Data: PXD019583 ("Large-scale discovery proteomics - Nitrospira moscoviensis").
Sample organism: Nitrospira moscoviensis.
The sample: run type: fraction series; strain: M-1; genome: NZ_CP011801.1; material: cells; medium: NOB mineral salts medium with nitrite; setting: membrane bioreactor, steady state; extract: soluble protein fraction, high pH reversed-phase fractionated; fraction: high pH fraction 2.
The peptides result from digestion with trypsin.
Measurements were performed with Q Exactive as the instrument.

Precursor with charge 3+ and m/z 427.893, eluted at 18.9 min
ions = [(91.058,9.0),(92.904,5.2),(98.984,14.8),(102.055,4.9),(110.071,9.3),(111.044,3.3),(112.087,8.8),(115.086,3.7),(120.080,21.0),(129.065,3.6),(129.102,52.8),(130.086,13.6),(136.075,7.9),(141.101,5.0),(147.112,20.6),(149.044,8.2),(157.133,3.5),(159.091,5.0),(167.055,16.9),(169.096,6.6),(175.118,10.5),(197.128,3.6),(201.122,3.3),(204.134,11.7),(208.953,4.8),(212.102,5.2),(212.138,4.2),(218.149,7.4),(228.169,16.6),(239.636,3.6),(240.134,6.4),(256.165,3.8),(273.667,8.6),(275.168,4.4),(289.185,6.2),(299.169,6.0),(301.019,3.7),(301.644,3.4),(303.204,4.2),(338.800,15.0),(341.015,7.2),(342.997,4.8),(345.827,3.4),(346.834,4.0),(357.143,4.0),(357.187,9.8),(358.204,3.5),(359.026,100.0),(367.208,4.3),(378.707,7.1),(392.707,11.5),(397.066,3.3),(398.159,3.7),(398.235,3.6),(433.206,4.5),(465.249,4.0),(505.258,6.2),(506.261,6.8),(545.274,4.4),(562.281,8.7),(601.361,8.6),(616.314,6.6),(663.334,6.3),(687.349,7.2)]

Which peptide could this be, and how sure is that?
TKEFITGSEAAK
Match confidence: 99%

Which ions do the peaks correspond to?
147.112 [y1+] | 218.149 [y2+] | 289.185 [y3+] | 505.258 [y5+] | 562.281 [y6+] | 663.334 [y7+] | 506.261 [b4+] | 129.102 [y1-H2O+] | 130.086 [y1-NH3+] | 201.122 [y2-NH3+] | 212.138 [b2-H2O+] | 102.055 [immonium E] | 120.080 [immonium F]

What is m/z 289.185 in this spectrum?
mz=289.185; ion=y3+; description=the last 3 residues (AAK), charge 1+